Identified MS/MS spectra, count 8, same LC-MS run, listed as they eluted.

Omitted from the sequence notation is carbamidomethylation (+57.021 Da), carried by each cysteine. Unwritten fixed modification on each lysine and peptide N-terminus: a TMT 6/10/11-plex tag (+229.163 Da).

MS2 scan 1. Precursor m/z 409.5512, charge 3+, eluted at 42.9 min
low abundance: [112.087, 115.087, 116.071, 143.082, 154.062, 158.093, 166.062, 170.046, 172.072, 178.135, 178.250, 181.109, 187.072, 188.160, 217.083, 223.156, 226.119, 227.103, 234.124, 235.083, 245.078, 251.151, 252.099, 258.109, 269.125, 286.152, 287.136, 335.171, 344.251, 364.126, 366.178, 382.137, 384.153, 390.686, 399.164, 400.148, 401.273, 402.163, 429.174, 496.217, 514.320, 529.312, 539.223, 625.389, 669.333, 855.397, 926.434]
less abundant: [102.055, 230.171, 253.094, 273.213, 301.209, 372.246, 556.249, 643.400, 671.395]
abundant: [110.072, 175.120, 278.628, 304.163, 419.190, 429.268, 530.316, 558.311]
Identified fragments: 175.12 [y1 +R], 304.16 [y2 +E], 419.19 [y3 +D], 556.25 [y4 +H], 278.63 [y4^2], 669.33 [y5 +L], 335.17 [y5^2], 855.40 [y7 +GE], 926.43 [y8 +A], 301.21 [b1 +A], 372.25 [b2 +A], 429.27 [b3 +G], 558.31 [b4 +E], 671.40 [b5 +L], 158.09 [y1-NH3], 286.15 [y2-H2O], 287.14 [y2-NH3], 402.16 [y3-NH3], 539.22 [y4-NH3], 390.69 [y6-H2O^2], 273.21 [a1], 344.25 [a2], 401.27 [a3], 530.32 [a4], 643.40 [a5], 187.07 [internal GE], 217.08 [internal DE-CO], 223.16 [internal LH-CO], 245.08 [internal DE], 251.15 [internal LH], 253.09 [internal HD], 258.11 [internal AGE], 364.13 [internal HDE-H2O], 366.18 [internal LHD], 382.14 [internal HDE], 102.06 [imm. E], 110.07 [imm. H], 112.09 [imm. R-NH3], 230.17 [tag ion]
Match: AAGELHDER (0.99)
Molecular formula: C48[13C]4H84N15[15N]O18
Matched intensity: 93%
Cleavages seen: 8 of 8
From protein: Peptidase U62 modulator of DNA gyrase (Dhaf_4088, B8FT81)
Position in protein: 390-398
Protein's organism: Desulfitobacterium hafniense

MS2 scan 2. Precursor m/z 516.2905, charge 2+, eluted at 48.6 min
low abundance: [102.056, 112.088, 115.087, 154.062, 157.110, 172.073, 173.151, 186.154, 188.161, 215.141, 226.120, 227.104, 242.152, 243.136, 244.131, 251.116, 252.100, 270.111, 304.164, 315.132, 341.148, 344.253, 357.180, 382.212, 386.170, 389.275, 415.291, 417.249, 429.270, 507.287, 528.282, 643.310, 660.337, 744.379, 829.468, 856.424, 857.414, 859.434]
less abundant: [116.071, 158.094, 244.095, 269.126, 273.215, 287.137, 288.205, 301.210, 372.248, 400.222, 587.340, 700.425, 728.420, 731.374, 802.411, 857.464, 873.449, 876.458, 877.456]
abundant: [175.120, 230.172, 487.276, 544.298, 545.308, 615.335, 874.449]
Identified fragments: 175.12 [y1 +R], 304.16 [y2 +E], 417.25 [y3 +I], 545.31 [y5 +GA], 660.34 [y6 +D], 731.37 [y7 +A], 301.21 [b1 +A], 372.25 [b2 +A], 487.28 [b3 +D], 544.30 [b4 +G], 615.34 [b5 +A], 728.42 [b6 +I], 857.46 [b7 +E], 157.11 [y1-H2O], 158.09 [y1-NH3], 287.14 [y2-NH3], 400.22 [y3-NH3], 528.28 [y5-NH3], 643.31 [y6-NH3], 273.22 [a1], 344.25 [a2], 587.34 [a5], 700.43 [a6], 829.47 [a7], 507.29 [p-H2O^2], 215.14 [internal IE-CO], 242.15 [internal GAI], 243.14 [internal IE], 244.10 [internal ADG], 315.13 [internal ADGA], 357.18 [internal DGAI], 102.06 [imm. E], 112.09 [imm. R-NH3], 230.17 [tag ion]
Match: AADGAIER (0.99)
Molecular formula: C40[13C]4H75N12[15N]O15
Matched intensity: 73%
Cleavages seen: 7 of 7
From protein: Ferredoxin (Dhaf_3310, B8G2H8)
Position in protein: 395-402
Protein's organism: Desulfitobacterium hafniense

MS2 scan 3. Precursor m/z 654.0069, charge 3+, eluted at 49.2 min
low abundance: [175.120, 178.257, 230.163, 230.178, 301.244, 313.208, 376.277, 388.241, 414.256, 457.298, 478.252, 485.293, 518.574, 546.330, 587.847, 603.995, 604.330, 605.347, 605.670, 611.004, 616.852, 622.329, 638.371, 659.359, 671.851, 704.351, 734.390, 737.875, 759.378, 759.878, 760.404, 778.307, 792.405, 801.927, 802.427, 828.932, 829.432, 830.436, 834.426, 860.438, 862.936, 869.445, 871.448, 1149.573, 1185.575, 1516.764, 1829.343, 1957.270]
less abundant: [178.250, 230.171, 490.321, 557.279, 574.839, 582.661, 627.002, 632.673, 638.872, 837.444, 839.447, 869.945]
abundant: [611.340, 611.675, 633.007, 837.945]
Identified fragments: 376.28 [y1 +K], 490.32 [y2 +N], 605.35 [y3 +D], 734.39 [y4 +E], 546.33 [y5^2 +K], 792.41 [y9^2], 760.40 [y9-CH4SO^2], 557.28 [b3-CH4SO], 478.25 [a2], 632.67 [p-CH4SO^3], 230.17 [tag ion]
Match: M(+15.99)EDTM(+15.99)KEDNK (0.99)
Molecular formula: C72[13C]12H141N16[15N]3O29S2
Matched intensity: 16%
Cleavages seen: 6 of 9
From protein: Prokaryotic membrane lipoprotein lipid attachment site profile (Dhaf_4593, B8FWU6)
Position in protein: 36-45
Protein's organism: Desulfitobacterium hafniense

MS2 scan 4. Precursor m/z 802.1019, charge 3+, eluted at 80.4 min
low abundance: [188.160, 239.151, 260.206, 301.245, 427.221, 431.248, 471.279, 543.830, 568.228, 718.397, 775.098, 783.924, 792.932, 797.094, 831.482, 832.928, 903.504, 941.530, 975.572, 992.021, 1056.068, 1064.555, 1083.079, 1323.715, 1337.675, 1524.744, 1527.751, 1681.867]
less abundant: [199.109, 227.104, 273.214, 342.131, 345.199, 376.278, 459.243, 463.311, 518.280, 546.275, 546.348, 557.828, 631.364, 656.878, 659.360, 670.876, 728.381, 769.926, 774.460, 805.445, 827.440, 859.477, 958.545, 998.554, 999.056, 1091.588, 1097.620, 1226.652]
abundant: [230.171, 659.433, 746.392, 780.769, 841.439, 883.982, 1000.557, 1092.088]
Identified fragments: 376.28 [y1 +K], 463.31 [y2 +S], 1064.56 [y7], 345.20 [b1 +D], 459.24 [b2 +N], 546.28 [b3 +S], 659.36 [b4 +L], 746.39 [b5 +S], 859.48 [b6 +I], 958.55 [b7 +V], 557.83 [b8^2 +R], 670.88 [b10^2 +PE], 783.92 [b12^2 +PE], 1681.87 [b13 +D], 841.44 [b13^2], 546.35 [y3-CH4SO], 659.43 [y4-CH4SO], 774.46 [y5-CH4SO], 903.50 [y6-CH4SO], 1000.56 [y7-CH4SO], 1226.65 [y9-CH4SO], 728.38 [b5-H2O], 1097.62 [b8-NH3], 1323.72 [b10-NH3], 832.93 [b13-NH3^2], 431.25 [a2], 518.28 [a3], 631.36 [a4], 718.40 [a5], 831.48 [a6], 780.77 [p-CH4SO^3], 342.13 [internal PED], 568.23 [internal PEPED], 230.17 [tag ion]
Match: DNSLSIVRPEPEDIM(+15.99)SK (0.99)
Molecular formula: C97[13C]8H176N24[15N]2O35S
Matched intensity: 68%
Cleavages seen: 13 of 16
From protein: Putative ATP-dependent helicase (Dhaf_4009, B8FT03)
Position in protein: 591-607
Protein's organism: Desulfitobacterium hafniense

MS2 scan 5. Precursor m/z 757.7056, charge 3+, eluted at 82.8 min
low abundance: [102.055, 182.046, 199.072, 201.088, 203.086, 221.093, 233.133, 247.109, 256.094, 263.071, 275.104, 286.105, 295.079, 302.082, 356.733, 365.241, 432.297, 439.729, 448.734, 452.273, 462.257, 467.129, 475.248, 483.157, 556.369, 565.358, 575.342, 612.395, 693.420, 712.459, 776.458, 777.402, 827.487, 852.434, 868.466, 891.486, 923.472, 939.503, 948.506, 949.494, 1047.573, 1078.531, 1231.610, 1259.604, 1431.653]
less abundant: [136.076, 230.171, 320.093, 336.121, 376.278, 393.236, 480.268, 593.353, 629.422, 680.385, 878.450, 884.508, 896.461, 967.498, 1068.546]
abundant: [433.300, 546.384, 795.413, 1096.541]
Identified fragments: 376.28 [y1 +K], 433.30 [y2 +G], 546.38 [y3 +I], 693.42 [y4 +M(+15.99)], 393.24 [b1 +Y], 480.27 [b2 +S], 593.35 [b3 +I], 680.39 [b4 +S], 795.41 [b5 +D], 896.46 [b6 +T], 967.50 [b7 +A], 1096.54 [b8 +E], 1259.60 [b9 +Y], 1431.65 [b11 +GD], 629.42 [y4-CH4SO], 776.46 [y5-CH4SO], 891.49 [y6-CH4SO], 948.51 [y7-CH4SO], 462.26 [b2-H2O], 575.34 [b3-H2O], 777.40 [b5-H2O], 878.45 [b6-H2O], 949.49 [b7-H2O], 1078.53 [b8-H2O], 365.24 [a1], 452.27 [a2], 565.36 [a3], 868.47 [a6], 939.50 [a7], 1068.55 [a8], 1231.61 [a9], 201.09 [internal AE], 221.09 [internal YG], 263.07 [internal DM(+15.99)], 295.08 [internal M(+15.99)M(+15.99)], 320.09 [internal GDM(+15.99)], 336.12 [internal YGD], 467.13 [internal GDM(+15.99)M(+15.99)], 483.16 [internal YGDM(+15.99)], 102.06 [imm. E], 136.08 [imm. Y], 230.17 [tag ion]
Match: YSISDTAEYGDM(+15.99)M(+15.99)IGK (0.99)
Molecular formula: C92[13C]8H157N19[15N]2O34S2
Matched intensity: 87%
Cleavages seen: 14 of 15
From protein: Ketol-acid reductoisomerase (NADP(+)) (ilvC, B8FU98)
Position in protein: 249-264
Protein's organism: Desulfitobacterium hafniense

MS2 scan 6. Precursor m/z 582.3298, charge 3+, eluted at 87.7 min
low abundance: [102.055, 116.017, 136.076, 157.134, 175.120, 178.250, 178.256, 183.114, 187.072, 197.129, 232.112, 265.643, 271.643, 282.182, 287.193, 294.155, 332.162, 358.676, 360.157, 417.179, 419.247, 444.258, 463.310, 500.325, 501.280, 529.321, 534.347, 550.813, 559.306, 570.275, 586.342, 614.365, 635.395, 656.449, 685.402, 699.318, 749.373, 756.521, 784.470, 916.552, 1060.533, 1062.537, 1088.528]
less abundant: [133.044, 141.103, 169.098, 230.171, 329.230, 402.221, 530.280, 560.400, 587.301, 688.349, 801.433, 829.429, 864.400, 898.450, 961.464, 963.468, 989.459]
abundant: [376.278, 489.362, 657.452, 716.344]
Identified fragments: 376.28 [y1 +K], 489.36 [y2 +L], 560.40 [y3 +A], 657.45 [y4 +P], 329.23 [y4^2], 756.52 [y5 +V], 916.55 [y6 +C], 287.19 [b1 +G], 402.22 [b2 +D], 530.28 [b3 +Q], 587.30 [b4 +G], 716.34 [b5 +E], 829.43 [b6 +I], 989.46 [b7 +C], 1088.53 [b8 +V], 570.28 [b4-NH3], 699.32 [b5-NH3], 559.31 [a4], 688.35 [a5], 801.43 [a6], 961.46 [a7], 1060.53 [a8], 141.10 [internal PA-CO], 169.10 [internal PA], 187.07 [internal GE], 197.13 [internal VP], 282.18 [internal PAL], 102.06 [imm. E], 133.04 [imm. C(cam)], 230.17 [tag ion]
Match: GDQGEICVPALK (0.99)
Molecular formula: C70[13C]8H131N17[15N]2O23S
Matched intensity: 77%
Cleavages seen: 11 of 11
From protein: Ribosome maturation factor RimM (rimM, B8FRL4)
Position in protein: 131-142
Protein's organism: Desulfitobacterium hafniense

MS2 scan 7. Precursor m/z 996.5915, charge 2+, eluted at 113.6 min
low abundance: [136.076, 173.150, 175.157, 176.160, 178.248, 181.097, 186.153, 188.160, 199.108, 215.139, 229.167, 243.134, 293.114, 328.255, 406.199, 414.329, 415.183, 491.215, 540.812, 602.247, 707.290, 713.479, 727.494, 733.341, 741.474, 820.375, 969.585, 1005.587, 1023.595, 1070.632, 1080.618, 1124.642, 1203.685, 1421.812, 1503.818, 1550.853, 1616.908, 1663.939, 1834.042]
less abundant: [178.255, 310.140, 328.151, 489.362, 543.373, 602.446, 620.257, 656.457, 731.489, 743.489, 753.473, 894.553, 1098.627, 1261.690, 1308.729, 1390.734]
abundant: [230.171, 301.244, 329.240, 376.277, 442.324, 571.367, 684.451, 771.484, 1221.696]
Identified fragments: 376.28 [y1 +K], 489.36 [y2 +L], 602.45 [y3 +L], 731.49 [y4 +E], 894.55 [y5 +Y], 1023.60 [y6 +E], 1124.64 [y7 +T], 1221.70 [y8 +P], 1308.73 [y9 +S], 1421.81 [y10 +L], 1550.85 [y11 +E], 1663.94 [y12 +L], 329.24 [b1 +V], 442.32 [b2 +L], 571.37 [b3 +E], 684.45 [b4 +L], 771.48 [b5 +S], 969.59 [b7 +PT], 1098.63 [b8 +E], 1261.69 [b9 +Y], 1390.73 [b10 +E], 1503.82 [b11 +L], 1616.91 [b12 +L], 713.48 [y4-H2O], 1005.59 [y6-H2O], 1203.69 [y8-H2O], 753.47 [b5-H2O], 1080.62 [b8-H2O], 301.24 [a1], 414.33 [a2], 543.37 [a3], 656.46 [a4], 743.49 [a5], 1070.63 [a8], 181.10 [internal PT-H2O], 199.11 [internal PT], 215.14 [internal LE-CO], 243.13 [internal LE], 293.11 [internal EY], 310.14 [internal PTE-H2O], 328.15 [internal PTE], 406.20 [internal YEL], 415.18 [internal SPTE], 491.22 [internal PTEY], 620.26 [internal PTEYE], 733.34 [internal PTEYEL], 136.08 [imm. Y], 230.17 [tag ion]
Match: VLELSPTEYELLK (0.99)
Molecular formula: C87[13C]8H156N16[15N]2O27
Matched intensity: 93%
Cleavages seen: 12 of 12
From protein: Stage 0 sporulation protein A homolog (Dhaf_1005, B8FYH8)
Position in protein: 152-164
Protein's organism: Desulfitobacterium hafniense

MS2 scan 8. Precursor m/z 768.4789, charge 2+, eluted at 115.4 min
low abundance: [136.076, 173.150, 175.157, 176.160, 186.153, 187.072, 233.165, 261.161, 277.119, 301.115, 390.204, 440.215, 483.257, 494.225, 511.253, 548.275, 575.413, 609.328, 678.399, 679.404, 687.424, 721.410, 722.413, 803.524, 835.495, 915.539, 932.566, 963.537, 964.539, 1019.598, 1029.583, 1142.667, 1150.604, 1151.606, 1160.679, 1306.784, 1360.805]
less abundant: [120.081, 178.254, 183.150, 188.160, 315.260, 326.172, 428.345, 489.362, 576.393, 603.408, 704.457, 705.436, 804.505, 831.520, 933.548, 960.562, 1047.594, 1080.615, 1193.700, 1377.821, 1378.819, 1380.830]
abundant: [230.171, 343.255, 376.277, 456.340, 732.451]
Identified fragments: 376.28 [y1 +K], 489.36 [y2 +L], 576.39 [y3 +S], 705.44 [y4 +E], 804.51 [y5 +V], 933.55 [y6 +E], 1080.62 [y7 +F], 1193.70 [y8 +L], 343.26 [b1 +L], 456.34 [b2 +L], 603.41 [b3 +F], 732.45 [b4 +E], 831.52 [b5 +V], 960.56 [b6 +E], 1047.59 [b7 +S], 1160.68 [b8 +L], 687.42 [y4-H2O], 915.54 [y6-H2O], 1029.58 [b7-H2O], 1142.67 [b8-H2O], 315.26 [a1], 428.35 [a2], 575.41 [a3], 704.46 [a4], 803.52 [a5], 932.57 [a6], 1019.60 [a7], 233.17 [internal LF-CO], 261.16 [internal LF], 277.12 [internal FE], 390.20 [internal LFE], 120.08 [imm. F], 230.17 [tag ion]
Match: LLFEVESLK (0.99)
Molecular formula: C67[13C]8H124N12[15N]2O19
Matched intensity: 75%
Cleavages seen: 8 of 8
From protein: Serine--tRNA ligase (serS, B8FXX3)
Position in protein: 40-48
Protein's organism: Desulfitobacterium hafniense

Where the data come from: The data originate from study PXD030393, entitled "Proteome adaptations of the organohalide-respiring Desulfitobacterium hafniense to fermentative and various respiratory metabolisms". The sample comes from Desulfitobacterium hafniense DCB-2. Sample conditions: strain: DCB-2; material: cells; extract: OFF-Gel peptide fraction; fraction: 01. The digesting enzyme was trypsin. Instrument and fragmentation method: Orbitrap Fusion Lumos, HCD.